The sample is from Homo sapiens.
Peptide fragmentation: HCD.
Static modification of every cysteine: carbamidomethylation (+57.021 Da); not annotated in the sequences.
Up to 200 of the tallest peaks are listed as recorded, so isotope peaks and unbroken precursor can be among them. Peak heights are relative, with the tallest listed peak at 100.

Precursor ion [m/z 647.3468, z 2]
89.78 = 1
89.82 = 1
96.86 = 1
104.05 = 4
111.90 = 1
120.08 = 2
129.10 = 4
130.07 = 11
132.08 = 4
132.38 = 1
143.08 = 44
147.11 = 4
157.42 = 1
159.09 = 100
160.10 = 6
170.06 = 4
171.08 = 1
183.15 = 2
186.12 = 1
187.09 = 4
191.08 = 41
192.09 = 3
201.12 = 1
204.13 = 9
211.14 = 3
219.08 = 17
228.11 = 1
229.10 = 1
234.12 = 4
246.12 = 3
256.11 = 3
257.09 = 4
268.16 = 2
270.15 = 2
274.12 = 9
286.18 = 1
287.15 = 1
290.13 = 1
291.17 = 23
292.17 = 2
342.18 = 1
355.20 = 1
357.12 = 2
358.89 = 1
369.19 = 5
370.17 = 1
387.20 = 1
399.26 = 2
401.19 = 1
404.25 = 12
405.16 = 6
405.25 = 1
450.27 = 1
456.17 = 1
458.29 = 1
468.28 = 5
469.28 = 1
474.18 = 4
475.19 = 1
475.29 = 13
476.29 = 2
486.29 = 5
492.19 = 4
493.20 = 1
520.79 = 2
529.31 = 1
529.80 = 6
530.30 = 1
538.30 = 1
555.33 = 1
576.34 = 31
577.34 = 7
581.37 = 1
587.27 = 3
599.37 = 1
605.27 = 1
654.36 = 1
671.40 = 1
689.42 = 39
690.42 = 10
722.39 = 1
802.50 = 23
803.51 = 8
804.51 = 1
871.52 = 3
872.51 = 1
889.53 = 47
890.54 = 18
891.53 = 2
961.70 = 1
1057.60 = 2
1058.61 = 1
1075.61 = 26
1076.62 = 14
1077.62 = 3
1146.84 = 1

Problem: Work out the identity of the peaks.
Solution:
* 159.09 = immonium W
* 889.53 = y(9)
* 191.08 = a(2)
* 689.42 = y(7)
* 576.34 = y(6)
* 1075.61 = y(10)
* 802.50 = y(8)
* 291.17 = y(3)
* 890.54 = y(9) 13C
* 219.08 = b(2)
* 1076.62 = y(10) 13C
* 475.29 = y(5)
* 404.25 = y(4)
* 690.42 = y(7) 13C
* 274.12 = internal WS
* 204.13 = y(2)
* 803.51 = y(8) 13C
* 577.34 = y(6) 13C
* 160.10 = immonium W 13C
* 529.80 = y(10)-NH3²⁺
* 405.16 = b(3)
* 369.19 = internal WSL-H2O
* 147.11 = y(1)
* 492.19 = b(4)
* 104.05 = immonium M
* 474.18 = b(4)-H2O
* 129.10 = y(1)-H2O
* 256.11 = internal WS-H2O
* 871.52 = y(9)-H2O
* 246.12 = internal WS-CO
* 587.27 = b(5)-H2O
* 192.09 = a(2) 13C
* 1077.62 = y(10) 13C2
* 1057.60 = y(10)-H2O
* 399.26 = internal LLTA
* 268.16 = internal LTA-H2O
* 476.29 = y(5) 13C
* 292.17 = y(3) 13C
* 1058.61 = y(10)-H2O 13C
* 605.27 = b(5)
* 872.51 = y(9)-NH3
* 201.12 = internal SL
* 671.40 = y(7)-H2O
* 286.18 = internal LTA
* 405.25 = y(4) 13C
* 530.30 = y(10)-NH3²⁺ 13C
* 475.19 = b(4)-H2O 13C
* 804.51 = y(8) 13C2
* 529.31 = y(10)-H2O²⁺
* 387.20 = internal WSL
* 493.20 = b(4) 13C
* 186.12 = y(2)-H2O

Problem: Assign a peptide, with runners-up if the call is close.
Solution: {"SMWSLLTALSGK": 0.99}

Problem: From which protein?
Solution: Condensin complex subunit 2 (NCAPH, Q15003), residues 650 to 661.

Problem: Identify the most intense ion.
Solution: The peak at m/z 159.09 is assigned to immonium W, which represents the immonium ion of tryptophan.